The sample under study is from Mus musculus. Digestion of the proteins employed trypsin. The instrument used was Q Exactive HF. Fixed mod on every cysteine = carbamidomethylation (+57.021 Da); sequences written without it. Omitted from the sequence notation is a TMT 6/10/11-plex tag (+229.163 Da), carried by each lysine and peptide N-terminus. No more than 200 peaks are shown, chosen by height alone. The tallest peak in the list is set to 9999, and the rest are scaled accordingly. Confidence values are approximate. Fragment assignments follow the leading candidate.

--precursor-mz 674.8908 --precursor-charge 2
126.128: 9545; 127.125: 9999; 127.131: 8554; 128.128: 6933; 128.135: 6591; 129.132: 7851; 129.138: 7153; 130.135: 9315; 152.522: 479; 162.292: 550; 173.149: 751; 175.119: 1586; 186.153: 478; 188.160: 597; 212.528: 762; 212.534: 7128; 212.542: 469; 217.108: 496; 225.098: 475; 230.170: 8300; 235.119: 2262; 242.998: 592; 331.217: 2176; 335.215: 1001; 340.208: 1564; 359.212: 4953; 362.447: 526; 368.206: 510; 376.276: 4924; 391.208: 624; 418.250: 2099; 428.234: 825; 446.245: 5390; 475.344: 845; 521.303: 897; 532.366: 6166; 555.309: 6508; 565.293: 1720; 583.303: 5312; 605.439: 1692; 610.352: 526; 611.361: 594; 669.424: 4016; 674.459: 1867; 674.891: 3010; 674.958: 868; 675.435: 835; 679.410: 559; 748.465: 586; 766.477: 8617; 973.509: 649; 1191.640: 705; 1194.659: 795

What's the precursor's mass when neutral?
Mass (neutral) 1347.767 Da, computed as (m/z − 1.00728) × 2.

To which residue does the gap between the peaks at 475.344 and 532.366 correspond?
Taking the difference yields 57.022, in agreement with glycine (G), residue mass 57.021.

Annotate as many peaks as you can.
reporter (126.128), reporter (127.125), reporter (127.131), reporter (128.128), reporter (128.135), reporter (129.132), reporter (129.138), reporter (130.135), internal-SH (225.098), intact tag (230.170), internal-HP (235.119), a(1) (331.217), y(4) 2+ (335.215), b(1) (359.212), y(1) (376.276), internal-PHGV (391.208), a(2) (418.250), b(2)-H2O (428.234), b(2) (446.245), y(2) (475.344), y(3) (532.366), a(3) (555.309), b(3)-H2O (565.293), b(3) (583.303), y(4) (669.424), precursor 2+ (674.891), y(5) (766.477), b(7) (973.509)

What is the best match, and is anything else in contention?
ESHPHGVK
Assignment confidence: secure, 99%

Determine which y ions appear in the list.
y1, y2, y3, y4 and y5.

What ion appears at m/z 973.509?
Peak at m/z 973.509, assigned b(7): the first 7 residues (ESHPHGV), charge 1+.

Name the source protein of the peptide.
Small acidic protein (Smap, Q9R0P4), residues 6 to 13.